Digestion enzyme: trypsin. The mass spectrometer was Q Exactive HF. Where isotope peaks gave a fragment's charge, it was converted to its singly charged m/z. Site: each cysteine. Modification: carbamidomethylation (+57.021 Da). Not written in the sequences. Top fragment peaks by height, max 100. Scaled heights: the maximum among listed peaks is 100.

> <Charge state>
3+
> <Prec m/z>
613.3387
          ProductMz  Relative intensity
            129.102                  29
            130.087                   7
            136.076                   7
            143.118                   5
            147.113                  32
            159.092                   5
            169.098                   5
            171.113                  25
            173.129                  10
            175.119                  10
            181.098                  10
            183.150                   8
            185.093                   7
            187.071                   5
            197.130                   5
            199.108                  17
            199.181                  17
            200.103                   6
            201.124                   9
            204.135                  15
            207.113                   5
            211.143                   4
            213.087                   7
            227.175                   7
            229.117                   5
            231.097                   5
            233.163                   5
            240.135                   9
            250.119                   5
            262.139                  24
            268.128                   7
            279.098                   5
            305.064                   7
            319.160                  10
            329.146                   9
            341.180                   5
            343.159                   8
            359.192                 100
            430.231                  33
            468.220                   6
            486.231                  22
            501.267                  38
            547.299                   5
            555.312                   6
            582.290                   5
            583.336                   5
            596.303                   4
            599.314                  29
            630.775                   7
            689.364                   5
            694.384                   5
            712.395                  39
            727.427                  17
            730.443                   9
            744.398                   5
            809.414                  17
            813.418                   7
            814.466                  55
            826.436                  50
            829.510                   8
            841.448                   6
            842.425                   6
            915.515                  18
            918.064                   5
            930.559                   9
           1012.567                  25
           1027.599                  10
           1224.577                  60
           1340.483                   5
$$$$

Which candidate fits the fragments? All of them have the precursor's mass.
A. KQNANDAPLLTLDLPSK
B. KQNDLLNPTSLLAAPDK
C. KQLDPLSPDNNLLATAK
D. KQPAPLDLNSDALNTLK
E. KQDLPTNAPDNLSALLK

Option B.

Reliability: almost certain, 99%
Peak assignments:
mz,ion
147.113,y1
262.139,y2
359.192,y3
430.231,y4
501.267,y5
727.427,y7
814.466,y8
915.515,y9
1012.567,y10
486.231,b4
599.314,b5
712.395,b6
826.436,b7
129.102,y1-H2O
130.087,y1-NH3
341.180,y3-H2O
240.135,b2-NH3
468.220,b4-H2O
582.290,b5-NH3
694.384,b6-H2O
809.414,b7-NH3
169.098,internal AP
171.113,internal PT-CO
173.129,internal SL-CO
181.098,internal PT-H2O
185.093,internal PD-CO
199.108,internal PT
199.181,internal LL-CO
201.124,internal SL
213.087,internal PD
227.175,internal LL
229.117,internal DL
343.159,internal NDL